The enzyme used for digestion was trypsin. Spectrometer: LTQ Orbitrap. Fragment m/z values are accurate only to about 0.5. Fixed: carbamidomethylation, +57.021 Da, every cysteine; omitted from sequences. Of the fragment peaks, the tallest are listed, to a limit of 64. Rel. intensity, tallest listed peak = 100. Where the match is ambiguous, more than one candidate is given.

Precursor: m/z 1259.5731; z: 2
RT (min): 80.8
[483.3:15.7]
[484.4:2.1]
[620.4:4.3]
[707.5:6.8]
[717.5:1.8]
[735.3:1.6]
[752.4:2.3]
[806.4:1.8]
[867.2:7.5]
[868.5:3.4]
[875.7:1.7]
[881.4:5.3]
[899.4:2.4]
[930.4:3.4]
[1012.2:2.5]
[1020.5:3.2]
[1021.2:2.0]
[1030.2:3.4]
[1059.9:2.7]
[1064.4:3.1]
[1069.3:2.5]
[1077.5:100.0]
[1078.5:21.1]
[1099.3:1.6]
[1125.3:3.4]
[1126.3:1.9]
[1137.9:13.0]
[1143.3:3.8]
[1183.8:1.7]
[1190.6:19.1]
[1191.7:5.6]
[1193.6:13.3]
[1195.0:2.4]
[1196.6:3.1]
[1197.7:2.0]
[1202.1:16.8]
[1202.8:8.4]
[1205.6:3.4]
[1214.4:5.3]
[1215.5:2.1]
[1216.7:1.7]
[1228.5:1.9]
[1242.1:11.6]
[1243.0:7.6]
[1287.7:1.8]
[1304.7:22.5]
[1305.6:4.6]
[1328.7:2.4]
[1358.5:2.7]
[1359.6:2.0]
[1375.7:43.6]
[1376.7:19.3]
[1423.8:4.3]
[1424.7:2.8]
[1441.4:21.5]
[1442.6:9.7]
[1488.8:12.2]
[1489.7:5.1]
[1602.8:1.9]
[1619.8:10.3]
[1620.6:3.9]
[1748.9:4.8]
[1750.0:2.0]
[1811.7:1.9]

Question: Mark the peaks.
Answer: 483.3 [y4]; 484.4 [y4 M+1]; 620.4 [y5]; 707.5 [y6]; 752.4 [b6-H2O]; 867.2 [y7]; 881.4 [b7-H2O]; 899.4 [b7]; 1020.5 [y17++]; 1030.2 [b8]; 1077.5 [y9]; 1078.5 [y9 M+1]; 1125.3 [b9-H2O]; 1137.9 [y19++]; 1143.3 [b9]; 1190.6 [y10]; 1191.7 [y10 M+1]; 1196.6 [b10-H2O]; 1197.7 [b10-H2O M+1]; 1202.1 [y20++]; 1214.4 [b10]; 1215.5 [b10 M+1]; 1304.7 [y11]; 1305.6 [y11 M+1]; 1328.7 [b11]; 1358.5 [y12-NH3]; 1359.6 [y12-NH3 M+1]; 1375.7 [y12]; 1376.7 [y12 M+1]; 1423.8 [b12-H2O]; 1424.7 [b12-H2O M+1]; 1441.4 [b12]; 1442.6 [b12 M+1]; 1488.8 [y13]; 1489.7 [y13 M+1]; 1619.8 [y14]; 1748.9 [y15]; 1750.0 [y15 M+1]; 1811.7 [b15]

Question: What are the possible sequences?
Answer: DEFSYQEMIANLPLCSHPNPR (prob. 99%)

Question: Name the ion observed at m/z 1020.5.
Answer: It is y17++ at m/z 1020.5: the last 17 residues (YQEMIANLPLCSHPNPR), charge 2+.

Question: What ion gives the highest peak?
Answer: m/z 1077.5 is due to y9, that is, the last 9 residues (PLCSHPNPR), charge 1+.